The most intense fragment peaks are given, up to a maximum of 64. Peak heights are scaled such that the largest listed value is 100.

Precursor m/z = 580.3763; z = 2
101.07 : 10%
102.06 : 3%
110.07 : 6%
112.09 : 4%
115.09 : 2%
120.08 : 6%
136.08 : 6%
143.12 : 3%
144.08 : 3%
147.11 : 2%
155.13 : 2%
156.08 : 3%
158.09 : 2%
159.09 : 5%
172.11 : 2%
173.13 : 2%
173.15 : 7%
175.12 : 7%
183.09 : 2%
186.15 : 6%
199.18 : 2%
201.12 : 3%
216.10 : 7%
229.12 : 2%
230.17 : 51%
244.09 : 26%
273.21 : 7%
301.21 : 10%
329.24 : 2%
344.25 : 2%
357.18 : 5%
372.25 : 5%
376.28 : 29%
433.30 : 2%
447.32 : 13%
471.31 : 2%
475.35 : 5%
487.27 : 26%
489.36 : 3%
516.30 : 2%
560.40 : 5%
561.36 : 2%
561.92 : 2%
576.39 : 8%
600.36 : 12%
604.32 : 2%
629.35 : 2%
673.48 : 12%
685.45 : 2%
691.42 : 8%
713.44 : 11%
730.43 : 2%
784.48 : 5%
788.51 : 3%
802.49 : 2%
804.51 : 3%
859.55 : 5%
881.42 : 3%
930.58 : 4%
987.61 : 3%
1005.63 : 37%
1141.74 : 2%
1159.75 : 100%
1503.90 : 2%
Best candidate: (+229.16)-AADLIAK(+229.16)
Estimated confidence: strong, 95%
Other possibilities: (+229.16)-AADLLAK(+229.16) [very weak, 5%]
Leucine and isoleucine cannot be told apart here.
Modifications: a TMT 6/10/11-plex tag on the N-terminus and a TMT 6/10/11-plex tag on K7; Molecular formula: C47[13C]8H96N10[15N]2O14; Monoisotopic mass: 1158.7378 Da; Mass error: +0.2 ppm; Matched intensity: 57%; Neutral mass: 1158.738 Da; Residues the ladder does not order: none
Assigned peaks for the first candidate: 1159.75 [prec], 230.17 [whole tag], 376.28 [y1], 487.27 [b3], 447.32 [y2], 673.48 [y4], 600.36 [b4], 713.44 [b5], 301.21 [b1], 273.21 [a1], 560.40 [y3], 784.48 [b6], 859.55 [y6], 372.25 [b2], 788.51 [y5], 685.45 [a5], 344.25 [a2]

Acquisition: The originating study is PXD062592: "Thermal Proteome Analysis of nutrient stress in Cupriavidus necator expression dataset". Derived from Cupriavidus necator H16. Recorded for this sample: strain: H16; material: cells. Cleavage enzyme: trypsin. MS instrument: Q Exactive. Processing: isotope clusters collapsed and converted to charge 1; other peaks left as measured.